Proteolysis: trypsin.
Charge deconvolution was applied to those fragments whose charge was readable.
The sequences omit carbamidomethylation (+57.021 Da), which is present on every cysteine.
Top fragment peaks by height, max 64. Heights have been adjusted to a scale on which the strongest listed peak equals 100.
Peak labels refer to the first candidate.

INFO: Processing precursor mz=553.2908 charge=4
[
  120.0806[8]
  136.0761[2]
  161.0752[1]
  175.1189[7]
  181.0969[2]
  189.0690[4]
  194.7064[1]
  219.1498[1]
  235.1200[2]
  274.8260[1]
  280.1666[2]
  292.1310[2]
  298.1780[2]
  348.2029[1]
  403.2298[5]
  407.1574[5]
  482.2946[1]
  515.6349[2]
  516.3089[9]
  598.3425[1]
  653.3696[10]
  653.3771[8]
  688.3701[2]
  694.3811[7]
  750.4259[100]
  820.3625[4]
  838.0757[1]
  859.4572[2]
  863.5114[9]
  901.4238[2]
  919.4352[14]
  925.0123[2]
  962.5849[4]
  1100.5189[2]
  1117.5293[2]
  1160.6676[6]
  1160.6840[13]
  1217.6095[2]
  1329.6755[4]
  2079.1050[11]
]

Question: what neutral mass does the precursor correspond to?
Mass (neutral) 2209.134 Da, computed as (m/z − 1.00728) × 4.

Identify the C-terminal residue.
Arginine [R].

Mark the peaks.
imm F 120.0806
a2 161.0752
y1 175.1189
b2 189.0690
int(PH) 235.1200
int(VPT-H2O) 280.1666
int(VPT) 298.1780
int(LPH) 348.2029
y3 403.2298
y4 516.3089
y5 653.3696
y6 750.4259
y7 863.5114
y8 962.5849
y10 1160.6840
y18 2079.1050

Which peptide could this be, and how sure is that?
{"MGTEFTHFVPTVLPHIIDR": "99%"}

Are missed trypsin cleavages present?
Missed cleavages: none.

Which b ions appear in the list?
b2.